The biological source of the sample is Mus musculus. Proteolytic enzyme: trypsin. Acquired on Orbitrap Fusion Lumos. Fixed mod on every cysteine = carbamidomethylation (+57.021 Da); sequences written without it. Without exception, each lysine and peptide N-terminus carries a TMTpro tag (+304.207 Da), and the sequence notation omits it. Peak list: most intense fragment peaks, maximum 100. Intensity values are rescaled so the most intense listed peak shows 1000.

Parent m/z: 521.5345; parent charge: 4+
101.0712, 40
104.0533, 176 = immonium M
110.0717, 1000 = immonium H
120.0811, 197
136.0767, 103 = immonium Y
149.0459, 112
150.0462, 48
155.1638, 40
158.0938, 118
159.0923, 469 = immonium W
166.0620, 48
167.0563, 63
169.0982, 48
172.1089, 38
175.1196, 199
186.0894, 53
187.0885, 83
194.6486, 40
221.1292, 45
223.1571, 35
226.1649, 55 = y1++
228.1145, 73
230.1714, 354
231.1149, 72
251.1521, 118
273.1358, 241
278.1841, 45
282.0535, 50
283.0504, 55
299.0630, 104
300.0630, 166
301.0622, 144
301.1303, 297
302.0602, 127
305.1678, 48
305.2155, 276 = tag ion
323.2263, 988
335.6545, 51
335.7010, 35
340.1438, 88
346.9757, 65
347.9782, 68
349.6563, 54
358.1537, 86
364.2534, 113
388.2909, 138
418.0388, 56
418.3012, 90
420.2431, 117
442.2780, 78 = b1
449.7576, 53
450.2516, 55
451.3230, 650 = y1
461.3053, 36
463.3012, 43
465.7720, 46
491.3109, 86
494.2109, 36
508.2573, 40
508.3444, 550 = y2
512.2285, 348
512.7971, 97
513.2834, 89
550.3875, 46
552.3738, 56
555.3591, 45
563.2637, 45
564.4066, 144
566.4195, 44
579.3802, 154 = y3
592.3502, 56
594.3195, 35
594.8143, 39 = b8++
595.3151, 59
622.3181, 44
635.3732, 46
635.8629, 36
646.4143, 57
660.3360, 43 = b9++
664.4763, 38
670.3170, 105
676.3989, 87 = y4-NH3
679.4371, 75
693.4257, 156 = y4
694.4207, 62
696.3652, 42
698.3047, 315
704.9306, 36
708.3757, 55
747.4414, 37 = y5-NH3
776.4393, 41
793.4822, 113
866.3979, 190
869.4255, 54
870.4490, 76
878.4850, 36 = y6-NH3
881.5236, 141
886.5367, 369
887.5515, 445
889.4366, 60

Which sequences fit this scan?
#1 HYGPGWVSMANAGK - secure

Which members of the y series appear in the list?
y1, y2, y3 and y4.

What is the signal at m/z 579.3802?
The peak at m/z 579.3802 belongs to y3, i.e. the last 3 residues (AGK), charge 1+.

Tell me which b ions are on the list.
b1, b8 and b9.

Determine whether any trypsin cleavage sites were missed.
No.